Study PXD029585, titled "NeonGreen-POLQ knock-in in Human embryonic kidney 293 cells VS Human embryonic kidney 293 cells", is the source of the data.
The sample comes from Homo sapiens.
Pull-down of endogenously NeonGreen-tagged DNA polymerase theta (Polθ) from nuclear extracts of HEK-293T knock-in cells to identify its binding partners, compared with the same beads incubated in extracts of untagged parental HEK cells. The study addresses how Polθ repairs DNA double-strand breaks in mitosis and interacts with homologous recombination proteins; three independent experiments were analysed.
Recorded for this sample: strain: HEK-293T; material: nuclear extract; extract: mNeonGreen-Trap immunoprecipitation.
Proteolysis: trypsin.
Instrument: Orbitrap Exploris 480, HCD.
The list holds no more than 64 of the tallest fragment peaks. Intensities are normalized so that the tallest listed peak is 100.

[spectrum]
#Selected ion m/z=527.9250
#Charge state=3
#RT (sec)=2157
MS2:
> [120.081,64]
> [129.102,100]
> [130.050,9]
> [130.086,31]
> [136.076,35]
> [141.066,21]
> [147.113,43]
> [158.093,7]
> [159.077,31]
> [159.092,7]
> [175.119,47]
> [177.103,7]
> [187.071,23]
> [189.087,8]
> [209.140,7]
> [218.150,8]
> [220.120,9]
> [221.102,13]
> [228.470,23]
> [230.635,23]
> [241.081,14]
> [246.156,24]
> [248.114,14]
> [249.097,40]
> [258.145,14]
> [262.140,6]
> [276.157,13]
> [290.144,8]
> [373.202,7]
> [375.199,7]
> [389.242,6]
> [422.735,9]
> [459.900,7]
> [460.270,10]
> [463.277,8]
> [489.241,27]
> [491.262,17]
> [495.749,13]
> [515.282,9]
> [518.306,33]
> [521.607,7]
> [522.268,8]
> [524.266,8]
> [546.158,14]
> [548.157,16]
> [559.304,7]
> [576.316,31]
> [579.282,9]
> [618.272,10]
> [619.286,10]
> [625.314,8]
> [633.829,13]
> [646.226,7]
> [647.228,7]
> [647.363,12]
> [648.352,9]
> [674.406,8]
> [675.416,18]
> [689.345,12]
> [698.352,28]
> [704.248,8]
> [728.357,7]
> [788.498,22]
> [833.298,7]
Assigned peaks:
175.119,y1+
230.635,y3++
373.202,y6++
422.735,y7++
491.262,y8++
576.316,y10++
633.829,y11++
698.352,y12++
187.071,b2+
158.093,y1-NH3+
625.314,y11-NH3++
689.345,y12-H2O++
159.077,a2+
Peptide: GEEDGLHVGLDERR (firm)
Modifications: none | Molecular formula: C64H104N22O25 | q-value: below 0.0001 | Source protein: Zinc finger protein 536 (ZNF536, O15090) | Residues: 659-672 | Protein's organism: Homo sapiens | Precursor neutral mass: 1580.753 Da | Residues the ladder does not order: G1-E2, G5-L6, G9-D11, E12-R13